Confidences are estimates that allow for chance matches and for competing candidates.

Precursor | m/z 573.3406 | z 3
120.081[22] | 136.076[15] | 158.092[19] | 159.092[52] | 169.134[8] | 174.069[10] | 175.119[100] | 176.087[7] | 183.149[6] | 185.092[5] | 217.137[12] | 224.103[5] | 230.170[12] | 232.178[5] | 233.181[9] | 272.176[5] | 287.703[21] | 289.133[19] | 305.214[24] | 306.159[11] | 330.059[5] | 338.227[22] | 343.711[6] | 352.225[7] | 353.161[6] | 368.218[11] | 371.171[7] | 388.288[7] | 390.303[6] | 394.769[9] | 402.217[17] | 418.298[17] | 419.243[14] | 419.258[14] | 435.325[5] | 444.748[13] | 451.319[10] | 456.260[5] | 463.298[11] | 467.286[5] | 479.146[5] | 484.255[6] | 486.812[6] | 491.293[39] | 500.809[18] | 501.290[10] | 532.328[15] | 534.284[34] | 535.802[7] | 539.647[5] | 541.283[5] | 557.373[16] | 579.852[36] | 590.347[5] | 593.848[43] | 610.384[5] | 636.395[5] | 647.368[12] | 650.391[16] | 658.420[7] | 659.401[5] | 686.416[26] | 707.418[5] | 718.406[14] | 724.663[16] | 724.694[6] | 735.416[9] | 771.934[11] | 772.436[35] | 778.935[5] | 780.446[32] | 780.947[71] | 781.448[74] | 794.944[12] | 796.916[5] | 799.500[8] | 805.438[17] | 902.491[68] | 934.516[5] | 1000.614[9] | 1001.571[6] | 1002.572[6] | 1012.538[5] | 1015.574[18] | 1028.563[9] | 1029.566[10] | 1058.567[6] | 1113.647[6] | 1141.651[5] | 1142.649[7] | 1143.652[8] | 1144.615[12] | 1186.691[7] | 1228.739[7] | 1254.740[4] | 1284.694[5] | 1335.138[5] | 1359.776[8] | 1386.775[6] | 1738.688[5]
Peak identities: 175.12 y1 +R, 306.16 y2 +M, 419.24 y3 +L, 532.33 y4 +I, 718.41 y5 +W, 805.44 y6 +S, 902.49 y7 +P, 1015.57 y8 +L, 1144.62 y9 +E, 418.30 b1 +(tmtpro)-L, 287.70 b2(2+) +R, 352.23 b3(2+) +E, 1000.61 b6 +LPS, 500.81 b6(2+), 1186.69 b7 +W, 593.85 b7(2+), 650.39 b8(2+) +I, 158.09 y1-NH3, 289.13 y2-NH3, 402.22 y3-NH3, 557.37 b2-NH3, 686.42 b3-NH3, 343.71 b3-NH3(2+), 799.50 b4-NH3, 390.30 a1, 185.09 internal-PS, 353.16 internal-PSW-H2O, 371.17 internal-PSW, 484.26 internal-LPSW, 159.09 imm W, 305.21 cleaved tag
Suggested sequence: (tmtpro)-LRELPSWILMR (0.99)
Modified residues: a TMTpro tag on the N-terminus
Formula: C73[13C]7H133N19[15N]2O18S
Theoretical neutral mass: 1717.0034 Da
Share of listed intensity explained: 43%
Bond coverage: 10 of 10
Neutral mass: 1717.000 Da

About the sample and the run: The sample comes from Rattus norvegicus. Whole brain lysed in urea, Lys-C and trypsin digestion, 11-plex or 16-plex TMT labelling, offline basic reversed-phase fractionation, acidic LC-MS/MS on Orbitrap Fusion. Recorded for this sample: material: whole brain. Protein cleavage by trypsin. Measured on Orbitrap Fusion (HCD).